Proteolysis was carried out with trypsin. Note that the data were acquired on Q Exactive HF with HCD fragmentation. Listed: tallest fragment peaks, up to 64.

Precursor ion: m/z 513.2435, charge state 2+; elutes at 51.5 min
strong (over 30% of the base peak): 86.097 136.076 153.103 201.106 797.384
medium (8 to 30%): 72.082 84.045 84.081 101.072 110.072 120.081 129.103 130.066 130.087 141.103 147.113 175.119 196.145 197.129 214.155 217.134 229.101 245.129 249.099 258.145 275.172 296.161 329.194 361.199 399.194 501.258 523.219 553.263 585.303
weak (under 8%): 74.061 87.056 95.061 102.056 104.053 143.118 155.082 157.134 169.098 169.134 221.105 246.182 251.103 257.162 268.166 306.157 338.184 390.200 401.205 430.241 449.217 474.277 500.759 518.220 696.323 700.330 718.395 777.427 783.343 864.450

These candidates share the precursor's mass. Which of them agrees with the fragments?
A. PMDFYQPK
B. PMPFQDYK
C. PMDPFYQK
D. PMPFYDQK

D. For the b and y ions, the match counts are 4 for A, 6 for B, 6 for C and 8 for D.

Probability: 99%
Fragment matches:
* 84.045 = Imm-Q-NH3
* 84.081 = Imm-K-NH3
* 101.072 = Imm-Q
* 104.053 = Imm-M
* 120.081 = Imm-F
* 129.103 = y1-H2O
* 130.087 = y1-NH3
* 136.076 = Imm-Y
* 147.113 = y1
* 201.106 = a2
* 229.101 = b2
* 257.162 = y2-H2O
* 258.145 = y2-NH3
* 275.172 = y2
* 390.200 = y3
* 399.194 = y6^2+
* 523.219 = internal-PFYD
* 553.263 = y4
* 700.330 = y5
* 797.384 = y6